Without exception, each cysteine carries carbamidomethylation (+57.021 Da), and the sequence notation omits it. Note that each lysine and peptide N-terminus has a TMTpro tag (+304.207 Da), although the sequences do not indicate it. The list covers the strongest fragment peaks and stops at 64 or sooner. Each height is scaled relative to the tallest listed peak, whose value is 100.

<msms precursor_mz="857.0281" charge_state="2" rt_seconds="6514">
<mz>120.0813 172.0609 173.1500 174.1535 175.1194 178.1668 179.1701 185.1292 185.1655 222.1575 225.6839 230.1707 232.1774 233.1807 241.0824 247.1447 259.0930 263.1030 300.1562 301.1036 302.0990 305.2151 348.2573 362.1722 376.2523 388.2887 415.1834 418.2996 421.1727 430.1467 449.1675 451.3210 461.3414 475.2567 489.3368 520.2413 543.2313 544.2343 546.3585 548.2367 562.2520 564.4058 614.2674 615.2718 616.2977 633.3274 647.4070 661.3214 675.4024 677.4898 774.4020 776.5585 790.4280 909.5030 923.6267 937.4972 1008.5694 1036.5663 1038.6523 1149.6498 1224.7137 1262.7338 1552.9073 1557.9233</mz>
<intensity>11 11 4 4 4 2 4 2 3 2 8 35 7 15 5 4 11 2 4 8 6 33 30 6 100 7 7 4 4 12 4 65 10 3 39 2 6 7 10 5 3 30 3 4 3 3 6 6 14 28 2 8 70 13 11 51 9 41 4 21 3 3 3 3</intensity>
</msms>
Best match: AIGEDFVLLK - near certain, 99%
Chemical formula: C68[13C]14H135N13[15N]4O21 | Calculated mass: 1712.0370 Da | Mass error: +2.7 ppm | Share of listed intensity explained: 76% | Bond coverage: 9 of 9 | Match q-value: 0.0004
Ions assigned:
451.32 y1
564.41 y2
677.49 y3
776.56 y4
923.63 y5
1038.65 y6
1224.71 y8
376.25 b1
489.34 b2
546.36 b3
675.40 b4
790.43 b5
937.50 b6
1036.57 b7
1149.65 b8
1262.73 b9
348.26 a1
461.34 a2
647.41 a4
909.50 a6
1008.57 a7
247.14 FV internal
263.10 DF internal
300.16 IGE internal
302.10 GED internal
362.17 DFV internal
415.18 IGED internal
449.17 GEDF internal
475.26 DFVL internal
120.08 imm F
305.22 cleaved tag

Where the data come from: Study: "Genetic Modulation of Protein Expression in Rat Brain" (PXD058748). Derived from Rattus norvegicus. Recorded for this sample: material: whole brain. Proteins were subjected to digestion with trypsin. These are HCD spectra acquired on Orbitrap Fusion.